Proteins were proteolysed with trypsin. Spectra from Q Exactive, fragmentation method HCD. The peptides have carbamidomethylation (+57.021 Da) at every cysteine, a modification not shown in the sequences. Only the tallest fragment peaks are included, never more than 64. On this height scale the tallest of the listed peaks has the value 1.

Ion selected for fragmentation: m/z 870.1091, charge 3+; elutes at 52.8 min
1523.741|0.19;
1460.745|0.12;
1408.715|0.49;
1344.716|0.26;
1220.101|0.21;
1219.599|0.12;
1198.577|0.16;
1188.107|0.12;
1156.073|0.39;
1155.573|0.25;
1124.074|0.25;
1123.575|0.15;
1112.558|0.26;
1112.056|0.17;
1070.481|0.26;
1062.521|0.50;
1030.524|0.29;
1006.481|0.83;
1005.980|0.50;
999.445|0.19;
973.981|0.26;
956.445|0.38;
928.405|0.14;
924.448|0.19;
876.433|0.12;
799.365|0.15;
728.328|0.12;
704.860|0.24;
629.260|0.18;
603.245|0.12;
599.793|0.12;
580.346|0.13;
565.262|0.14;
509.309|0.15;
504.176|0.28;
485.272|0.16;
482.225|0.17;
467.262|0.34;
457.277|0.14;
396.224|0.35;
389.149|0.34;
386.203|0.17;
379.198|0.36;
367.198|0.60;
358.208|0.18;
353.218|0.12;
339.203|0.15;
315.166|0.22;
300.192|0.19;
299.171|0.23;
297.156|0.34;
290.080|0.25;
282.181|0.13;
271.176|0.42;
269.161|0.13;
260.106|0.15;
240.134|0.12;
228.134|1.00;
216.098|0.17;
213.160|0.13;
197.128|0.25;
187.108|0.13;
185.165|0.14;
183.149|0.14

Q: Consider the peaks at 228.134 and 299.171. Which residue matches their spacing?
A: Gap: 71.037 | Match: alanine (A) | Residue mass: 71.037

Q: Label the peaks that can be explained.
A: 185.165 -> int(VI-CO), 187.108 -> int(SV), 213.160 -> int(VI), 216.098 -> int(GAS), 228.134 -> b3, 260.106 -> int(VC), 271.176 -> a4, 282.181 -> int(SVI-H2O), 290.080 -> int(CE), 299.171 -> b4, 300.192 -> int(SVI), 315.166 -> int(GASV), 358.208 -> a5, 367.198 -> y3, 386.203 -> b5, 389.149 -> int(VCE), 457.277 -> a6, 467.262 -> b6-H2O, 482.225 -> y4, 485.272 -> b6, 504.176 -> int(CEVD), 565.262 -> y5-CH4SO, 580.346 -> b7-H2O, 599.793 -> y11++, 629.260 -> y5, 704.860 -> y13++, 728.328 -> y6, 799.365 -> y7, 876.433 -> y16++, 924.448 -> y17-CH4SO++, 928.405 -> y8, 956.445 -> y17++, 973.981 -> y18-CH4SO++, 999.445 -> y9, 1005.980 -> y18++, 1006.481 -> y10-CH4SO, 1030.524 -> y19-CH4SO++, 1062.521 -> y19++, 1070.481 -> y10, 1112.056 -> y20++, 1112.558 -> b22-H2O++, 1123.575 -> y21-CH4SO++, 1124.074 -> y21-CH4SO++ M+1, 1155.573 -> y21++, 1156.073 -> y21++ M+1, 1198.577 -> y11, 1219.599 -> y23++, 1220.101 -> y23++ M+1, 1344.716 -> y13-CH4SO, 1408.715 -> y13, 1523.741 -> y14

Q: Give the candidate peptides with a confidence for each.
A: GLGASVIVCEVDPIKAAEAVM[Oxidation]DGYK [99%]

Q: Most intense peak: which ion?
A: m/z 228.134 is assigned as b3, that is, the first 3 residues (GLG), charge 1+.